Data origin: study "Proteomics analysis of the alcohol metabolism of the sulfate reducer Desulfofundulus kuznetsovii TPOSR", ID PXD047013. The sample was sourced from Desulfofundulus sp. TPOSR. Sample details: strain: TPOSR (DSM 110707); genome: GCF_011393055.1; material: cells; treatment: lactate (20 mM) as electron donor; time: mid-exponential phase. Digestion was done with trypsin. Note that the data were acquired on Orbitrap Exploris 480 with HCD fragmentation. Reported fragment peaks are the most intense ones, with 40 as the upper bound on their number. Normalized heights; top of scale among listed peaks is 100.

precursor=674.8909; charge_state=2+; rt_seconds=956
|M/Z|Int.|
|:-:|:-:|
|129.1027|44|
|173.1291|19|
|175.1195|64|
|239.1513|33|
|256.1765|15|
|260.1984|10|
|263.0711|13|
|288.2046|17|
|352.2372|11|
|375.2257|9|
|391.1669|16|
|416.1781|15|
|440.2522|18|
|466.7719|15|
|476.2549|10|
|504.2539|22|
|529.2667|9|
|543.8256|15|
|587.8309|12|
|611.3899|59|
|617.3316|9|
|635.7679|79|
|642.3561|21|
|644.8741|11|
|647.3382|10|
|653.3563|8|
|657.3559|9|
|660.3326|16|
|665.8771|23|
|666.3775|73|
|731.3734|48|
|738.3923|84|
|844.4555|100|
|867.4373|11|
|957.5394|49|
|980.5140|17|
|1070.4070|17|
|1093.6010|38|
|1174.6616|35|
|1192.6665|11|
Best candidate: VRLLEPHSIER, probability 0.99
Chemical formula: C59H101N19O17; Monoisotopic mass: 1347.7623 Da; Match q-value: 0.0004; Neutral mass: 1347.767 Da; Residues the ladder does not order: V1-R2, P6-S8, I9-E10
Assignments: 175.1195 -> y1 +R, 738.3923 -> y6, 867.4373 -> y7 +E, 980.5140 -> y8 +L, 1093.6010 -> y9 +L, 256.1765 -> b2 +VR, 611.3899 -> b5 +LLE, 466.7719 -> b8++ +PHS, 1174.6616 -> b10 +IE, 587.8309 -> b10++, 239.1513 -> b2-NH3, 352.2372 -> b3-NH3, 665.8771 -> parent-H2O++, 666.3775 -> parent-NH3++
Likely also present: M(ox)DKILANEEIR, 2+, precursor 674.35. Ions: 263.0711 -> b2, 288.2046 -> y2, 391.1669 -> b3, 504.2539 -> b4, 617.3316 -> b5, 660.3326 -> y5, 731.3734 -> y6, 844.4555 -> y7, 957.5394 -> y8